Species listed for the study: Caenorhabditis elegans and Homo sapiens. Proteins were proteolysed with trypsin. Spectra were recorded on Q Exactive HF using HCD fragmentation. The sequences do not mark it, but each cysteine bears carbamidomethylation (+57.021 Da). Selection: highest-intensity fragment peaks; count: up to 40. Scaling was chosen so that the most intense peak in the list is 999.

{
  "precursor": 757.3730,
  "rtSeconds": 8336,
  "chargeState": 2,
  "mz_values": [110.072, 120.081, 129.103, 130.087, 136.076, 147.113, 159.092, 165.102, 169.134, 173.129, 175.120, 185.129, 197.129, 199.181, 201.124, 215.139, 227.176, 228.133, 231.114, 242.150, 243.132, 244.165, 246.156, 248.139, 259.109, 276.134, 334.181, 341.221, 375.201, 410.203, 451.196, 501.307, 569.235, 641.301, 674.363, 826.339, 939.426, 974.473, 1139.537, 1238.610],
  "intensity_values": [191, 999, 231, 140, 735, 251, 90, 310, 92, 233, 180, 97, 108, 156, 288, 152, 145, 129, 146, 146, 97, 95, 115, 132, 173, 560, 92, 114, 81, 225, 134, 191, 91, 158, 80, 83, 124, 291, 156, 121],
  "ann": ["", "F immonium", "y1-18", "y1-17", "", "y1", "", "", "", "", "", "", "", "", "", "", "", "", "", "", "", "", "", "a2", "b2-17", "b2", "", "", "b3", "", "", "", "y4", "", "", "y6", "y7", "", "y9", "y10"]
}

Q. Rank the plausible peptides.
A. FQVSILEQCFDK
Certainty: firm

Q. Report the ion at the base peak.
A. For m/z 120.081, the assignment is F immonium: the immonium ion of phenylalanine.

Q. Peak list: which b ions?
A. b2 and b3.

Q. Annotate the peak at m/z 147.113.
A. The ion at m/z 147.113 is y1, corresponding to the last residue (K), charge 1+.